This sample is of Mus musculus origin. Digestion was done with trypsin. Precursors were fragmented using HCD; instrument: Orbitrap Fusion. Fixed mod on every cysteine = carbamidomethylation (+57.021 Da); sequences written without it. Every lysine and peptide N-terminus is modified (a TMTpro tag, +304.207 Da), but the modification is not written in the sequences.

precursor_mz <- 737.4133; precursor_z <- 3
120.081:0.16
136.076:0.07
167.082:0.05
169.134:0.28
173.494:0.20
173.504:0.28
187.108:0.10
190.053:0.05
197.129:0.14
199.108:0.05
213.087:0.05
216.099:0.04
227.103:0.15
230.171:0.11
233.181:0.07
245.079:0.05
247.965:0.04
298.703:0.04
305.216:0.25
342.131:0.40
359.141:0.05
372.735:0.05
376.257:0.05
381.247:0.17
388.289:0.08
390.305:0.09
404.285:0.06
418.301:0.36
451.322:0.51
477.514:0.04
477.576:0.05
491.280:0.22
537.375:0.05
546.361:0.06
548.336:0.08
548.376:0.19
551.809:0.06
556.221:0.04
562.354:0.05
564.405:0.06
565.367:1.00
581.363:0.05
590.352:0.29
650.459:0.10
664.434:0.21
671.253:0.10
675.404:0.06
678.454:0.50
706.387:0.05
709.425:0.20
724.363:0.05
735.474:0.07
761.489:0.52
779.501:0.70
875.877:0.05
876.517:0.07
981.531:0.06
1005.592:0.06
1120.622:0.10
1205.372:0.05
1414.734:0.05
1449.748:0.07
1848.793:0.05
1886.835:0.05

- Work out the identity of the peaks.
  m/z 120.08: immonium F
m/z 169.13: int. PV-CO
m/z 197.13: int. PV
m/z 199.11: int. TP
m/z 213.09: int. DP
m/z 227.10: int. PE
m/z 245.08: int. ED
m/z 305.22: intact tag
m/z 342.13: int. PED
m/z 372.74: y4-NH3++
m/z 381.25: y4++
m/z 390.31: a1+
m/z 418.30: b1+
m/z 451.32: y1+
m/z 537.38: a2+
m/z 548.34: y2-NH3+
m/z 565.37: b2+
m/z 650.46: a3+
m/z 664.43: y3+
m/z 671.25: int. PEDVDD
m/z 678.45: b3+
m/z 761.49: y4+
m/z 779.50: b4+
m/z 876.52: y5+
m/z 1005.59: b6+
m/z 1120.62: b7+
m/z 1449.75: b10+

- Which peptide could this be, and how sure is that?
  - LFLTPEDVDDPVNK (almost certain)

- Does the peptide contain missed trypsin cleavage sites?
  Zero missed sites.

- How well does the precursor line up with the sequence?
  Calc. m/z 737.4115, error +2.4 ppm.

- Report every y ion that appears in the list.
  y1, y3, y4 and y5.